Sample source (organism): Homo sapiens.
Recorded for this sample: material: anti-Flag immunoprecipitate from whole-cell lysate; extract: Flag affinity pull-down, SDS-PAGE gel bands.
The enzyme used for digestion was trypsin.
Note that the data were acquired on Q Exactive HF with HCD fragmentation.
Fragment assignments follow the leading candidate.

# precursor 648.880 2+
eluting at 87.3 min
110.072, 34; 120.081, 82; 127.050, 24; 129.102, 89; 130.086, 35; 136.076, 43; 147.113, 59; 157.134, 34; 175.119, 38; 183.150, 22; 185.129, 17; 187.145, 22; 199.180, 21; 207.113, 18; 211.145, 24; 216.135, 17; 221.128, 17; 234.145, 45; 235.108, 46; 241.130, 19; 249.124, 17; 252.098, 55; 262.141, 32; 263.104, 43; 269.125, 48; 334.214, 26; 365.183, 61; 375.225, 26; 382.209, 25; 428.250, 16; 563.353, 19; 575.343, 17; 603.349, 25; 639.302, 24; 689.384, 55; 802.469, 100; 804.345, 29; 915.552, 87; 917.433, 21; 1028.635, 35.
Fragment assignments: {"y1 +K": 147.113, "y2 +D": 262.141, "y3 +I": 375.225, "y5 +SI": 575.343, "y6 +N": 689.384, "y7 +I": 802.469, "y8 +I": 915.552, "y9 +L": 1028.635, "y10++ +P": 563.353, "b2 +(+57.02)-NP": 269.125, "b3 +L": 382.209, "y1-H2O": 129.102, "y1-NH3": 130.086, "b2-NH3": 252.098, "b3-NH3": 365.183, "a2": 241.130, "int PL-CO": 183.150, "int PL": 211.145, "int IINS": 428.250}
Proposed peptide: (+57.02)-NPLIINSIIDK
Estimated confidence: 35%